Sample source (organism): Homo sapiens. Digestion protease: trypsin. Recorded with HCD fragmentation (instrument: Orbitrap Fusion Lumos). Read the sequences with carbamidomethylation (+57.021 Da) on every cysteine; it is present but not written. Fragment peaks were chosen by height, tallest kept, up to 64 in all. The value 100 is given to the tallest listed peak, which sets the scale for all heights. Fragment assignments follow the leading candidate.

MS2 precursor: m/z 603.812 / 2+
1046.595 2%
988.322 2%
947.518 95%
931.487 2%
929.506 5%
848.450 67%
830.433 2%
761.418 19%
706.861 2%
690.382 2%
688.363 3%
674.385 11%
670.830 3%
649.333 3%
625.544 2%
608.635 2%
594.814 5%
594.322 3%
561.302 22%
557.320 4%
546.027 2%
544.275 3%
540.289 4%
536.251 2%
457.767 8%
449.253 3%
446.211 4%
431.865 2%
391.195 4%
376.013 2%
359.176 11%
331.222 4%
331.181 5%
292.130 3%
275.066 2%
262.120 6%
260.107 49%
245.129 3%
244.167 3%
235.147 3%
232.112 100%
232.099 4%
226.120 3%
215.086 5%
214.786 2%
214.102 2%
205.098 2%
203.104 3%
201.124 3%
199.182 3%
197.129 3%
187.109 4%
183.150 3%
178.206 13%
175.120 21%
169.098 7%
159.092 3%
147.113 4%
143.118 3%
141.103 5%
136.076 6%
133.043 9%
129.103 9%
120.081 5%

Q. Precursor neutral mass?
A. 1205.609 Da, which is the difference m/z − 1.00728 multiplied by 2.

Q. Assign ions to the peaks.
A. 175.120 -> y1 +R | 391.195 -> y3 +TD | 561.302 -> y5 +GI | 674.385 -> y6 +L | 761.418 -> y7 +S | 848.450 -> y8 +S | 947.518 -> y9 +V | 1046.595 -> y10 +V | 260.107 -> b2 +CV | 359.176 -> b3 +V | 446.211 -> b4 +S | 544.275 -> y5-NH3 | 830.433 -> y8-H2O | 929.506 -> y9-H2O | 133.043 -> a1 | 232.112 -> a2 | 331.181 -> a3 | 594.814 -> p-H2O++ | 169.098 -> int(VS-H2O) | 187.109 -> int(VS) | 201.124 -> int(SL)

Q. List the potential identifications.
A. CVVSSLGITDR
Match confidence: 0.99

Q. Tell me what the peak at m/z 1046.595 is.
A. m/z 1046.595: y10, the last 10 residues (VVSSLGITDR), charge 1+.